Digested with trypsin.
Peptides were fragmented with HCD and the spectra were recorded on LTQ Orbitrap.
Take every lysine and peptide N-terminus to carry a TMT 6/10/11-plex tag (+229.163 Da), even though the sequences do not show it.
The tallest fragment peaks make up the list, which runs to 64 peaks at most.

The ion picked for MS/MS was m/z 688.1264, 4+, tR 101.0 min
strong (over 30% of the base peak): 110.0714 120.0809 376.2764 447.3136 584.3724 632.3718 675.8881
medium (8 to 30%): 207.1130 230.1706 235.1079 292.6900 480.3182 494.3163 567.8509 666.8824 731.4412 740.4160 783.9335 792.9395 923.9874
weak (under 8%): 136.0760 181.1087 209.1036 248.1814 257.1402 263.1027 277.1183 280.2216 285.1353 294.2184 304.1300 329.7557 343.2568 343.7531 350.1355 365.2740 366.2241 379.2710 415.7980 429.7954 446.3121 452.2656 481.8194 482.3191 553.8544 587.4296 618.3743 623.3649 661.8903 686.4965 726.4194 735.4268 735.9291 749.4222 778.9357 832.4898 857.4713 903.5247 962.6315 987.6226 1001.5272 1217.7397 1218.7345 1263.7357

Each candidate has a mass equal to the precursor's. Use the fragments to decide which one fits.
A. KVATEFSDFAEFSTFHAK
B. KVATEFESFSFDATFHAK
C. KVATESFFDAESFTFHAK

Chosen: B (KVATEFESFSFDATFHAK).

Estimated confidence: confident, 99%
Assignments: {"y1": 376.2764, "y2": 447.3136, "y3": 584.3724, "y3++": 292.6900, "y4": 731.4412, "y4++": 366.2241, "y5": 832.4898, "y6": 903.5247, "y6++": 452.2656, "b1": 587.4296, "b1++": 294.2184, "b2": 686.4965, "b2++": 343.7531, "b3++": 379.2710, "b4++": 429.7954, "b5": 987.6226, "b5++": 494.3163, "b6++": 567.8509, "b7": 1263.7357, "b7++": 632.3718, "b8++": 675.8881, "b9++": 749.4222, "b10++": 792.9395, "b12++": 923.9874, "y7-NH3": 1001.5272, "b7-H2O++": 623.3649, "b8-H2O++": 666.8824, "b9-H2O++": 740.4160, "b10-H2O++": 783.9335, "b11-H2O++": 857.4713, "int HA-CO": 181.1087, "int SF-CO": 207.1130, "int HA": 209.1036, "int SF": 235.1079, "int FH-CO": 257.1402, "int FD": 263.1027, "int EF": 277.1183, "int FH": 285.1353, "int SFD": 350.1355, "Imm-H": 110.0714, "Imm-F": 120.0809, "tag ion": 230.1706}